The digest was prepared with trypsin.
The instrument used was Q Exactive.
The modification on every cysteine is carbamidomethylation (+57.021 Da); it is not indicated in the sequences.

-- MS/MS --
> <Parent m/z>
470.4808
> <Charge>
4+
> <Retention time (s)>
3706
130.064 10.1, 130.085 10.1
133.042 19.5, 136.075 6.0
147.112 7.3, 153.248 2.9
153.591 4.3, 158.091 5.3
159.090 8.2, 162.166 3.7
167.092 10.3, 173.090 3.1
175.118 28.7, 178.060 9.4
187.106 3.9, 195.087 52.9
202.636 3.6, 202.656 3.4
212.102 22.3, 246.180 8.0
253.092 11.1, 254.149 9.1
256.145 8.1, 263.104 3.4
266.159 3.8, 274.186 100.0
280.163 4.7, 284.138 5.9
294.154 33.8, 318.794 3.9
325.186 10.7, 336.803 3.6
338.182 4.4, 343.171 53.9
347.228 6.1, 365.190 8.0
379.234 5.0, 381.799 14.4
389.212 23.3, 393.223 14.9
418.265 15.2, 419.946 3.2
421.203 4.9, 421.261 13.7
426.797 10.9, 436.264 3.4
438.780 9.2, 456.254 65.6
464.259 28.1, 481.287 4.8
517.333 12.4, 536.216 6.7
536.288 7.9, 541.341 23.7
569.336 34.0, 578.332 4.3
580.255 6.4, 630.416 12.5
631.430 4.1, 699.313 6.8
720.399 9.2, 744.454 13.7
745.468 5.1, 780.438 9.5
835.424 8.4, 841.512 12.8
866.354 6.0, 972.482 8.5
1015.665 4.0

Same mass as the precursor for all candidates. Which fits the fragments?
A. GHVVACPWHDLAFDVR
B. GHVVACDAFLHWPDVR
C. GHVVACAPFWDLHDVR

Option A: GHVVACPWHDLAFDVR. Count the b and y ions that match: 11 for A, 7 for B and 7 for C.

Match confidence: secure, 99%
Assigned peaks:
y2	274.19
b2	195.09
b3	294.15
y1	175.12
b5	464.26
y3	389.21
immonium C(cam)	133.04
b4	393.22
a2	167.09
y6	720.40
y8	972.48
y7	835.42
immonium W	159.09
b10^2+	580.26
y1-NH3	158.09
a3	266.16
a5	436.26
Likely interfering peptide: RADLIPNLVATVK/3 at m/z 470.62, with y1 147.11, y2 246.18, b3 343.17, y3 347.23, y4 418.27, b4 456.25, y5 517.33, b5 569.34, y6 630.42, y7 744.45, y8 841.51